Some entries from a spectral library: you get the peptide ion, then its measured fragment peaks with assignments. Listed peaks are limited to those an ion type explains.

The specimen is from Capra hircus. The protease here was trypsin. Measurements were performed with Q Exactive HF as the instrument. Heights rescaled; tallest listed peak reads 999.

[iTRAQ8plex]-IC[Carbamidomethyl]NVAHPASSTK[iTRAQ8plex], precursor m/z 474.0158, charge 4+
110.0713 999 immonium H
133.0432 422 immonium C(cam)
256.1294 86 int. PAS
276.6852 53 y2^2
305.2095 317 intact tag
308.1698 74 int. VAH
374.1485 108 int. C[Carbamidomethyl]NV
390.3000 54 a1
418.2952 406 b1
445.1873 56 int. C[Carbamidomethyl]NVA
447.7639 51 y6^2
451.3153 497 y1
500.2679 84 b6^2
552.3651 97 y2
578.3283 77 b2
692.3681 234 b3
726.4258 67 y4
791.4368 151 b4
797.4706 53 y5
862.4711 266 b5
894.5178 218 y6
999.5371 55 b6
Probability correct: 0.99

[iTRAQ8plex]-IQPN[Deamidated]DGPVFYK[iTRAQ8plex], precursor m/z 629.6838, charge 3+
101.0709 310 immonium Q
136.0757 502 immonium Y
305.2084 391 intact tag
385.1353 193 int. PN[Deamidated]DG
390.2980 144 a1
418.2927 999 b1
451.3144 858 y1
518.3555 131 a2
546.3511 917 b2
614.3785 459 y2
761.4449 245 y3
873.4633 90 b5
902.4788 62 a6
930.4778 276 b6
Probability correct: 0.95